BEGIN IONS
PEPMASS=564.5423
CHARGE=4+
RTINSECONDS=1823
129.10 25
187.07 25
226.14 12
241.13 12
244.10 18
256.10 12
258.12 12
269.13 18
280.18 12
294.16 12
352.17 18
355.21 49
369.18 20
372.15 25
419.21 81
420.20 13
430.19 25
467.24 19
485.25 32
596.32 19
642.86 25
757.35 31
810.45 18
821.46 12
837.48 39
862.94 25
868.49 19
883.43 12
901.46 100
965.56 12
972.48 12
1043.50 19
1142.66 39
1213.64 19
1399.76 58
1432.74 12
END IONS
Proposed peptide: AGDQIQSGVDAAIKPGNTLPM(ox)R
Confidence: highly likely, 90%
PTMs: oxidation on M21
Elemental formula: C94H159N29O33S
Theoretical neutral mass: 2254.1376 Da
Precursor mass error: +1.1 ppm
Share of listed intensity explained: 45%
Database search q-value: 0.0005
Protein match: Large ribosomal subunit protein uL2 (rplB, P60424)
Location: 112-133
Species: Escherichia coli
Neutral mass: 2254.140 Da
Identified fragments:
m/z 419.21: y3
m/z 901.46: y8
m/z 642.86: y12(2+)
m/z 1399.76: y13
m/z 244.10: b3
m/z 372.15: b4
m/z 757.35: b8
m/z 355.21: y3-64
m/z 883.43: y8-18
m/z 965.56: y9-64

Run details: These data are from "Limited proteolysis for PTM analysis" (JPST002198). Protease for the digest: trypsin. For these measurements the instrument was TripleTOF 5600.